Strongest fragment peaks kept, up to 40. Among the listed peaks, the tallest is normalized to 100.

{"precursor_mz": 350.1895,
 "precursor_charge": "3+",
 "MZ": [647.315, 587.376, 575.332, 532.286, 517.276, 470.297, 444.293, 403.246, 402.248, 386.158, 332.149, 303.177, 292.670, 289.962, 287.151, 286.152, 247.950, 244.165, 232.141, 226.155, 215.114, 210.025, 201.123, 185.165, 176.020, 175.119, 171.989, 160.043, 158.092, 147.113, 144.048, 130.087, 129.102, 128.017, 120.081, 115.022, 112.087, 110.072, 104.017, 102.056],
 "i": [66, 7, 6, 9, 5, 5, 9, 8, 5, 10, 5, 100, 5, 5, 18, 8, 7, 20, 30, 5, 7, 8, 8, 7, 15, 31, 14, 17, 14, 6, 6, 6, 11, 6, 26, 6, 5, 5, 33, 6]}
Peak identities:
m/z 175.12: y1
m/z 232.14: y2
m/z 303.18: y3
m/z 402.25: y4
m/z 517.28: y5
m/z 403.25: b3
m/z 532.29: b4
m/z 647.32: b5
m/z 158.09: y1-NH3
m/z 215.11: y2-NH3
m/z 286.15: y3-NH3
m/z 287.15: b2-NH3
m/z 102.06: immonium E
m/z 112.09: immonium R-NH3
m/z 120.08: immonium F
Hits:
1. FRVEDVAGR - 99%
PTMs: none
Elemental formula: C45H73N15O14
Explained intensity: 59%
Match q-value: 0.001
Observed mass: 1047.547 Da
Residues the ladder does not order: F1-V3

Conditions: The digest was prepared with trypsin. Spectrometer: Orbitrap Fusion. Charge deconvolution was applied to those fragments whose charge was readable.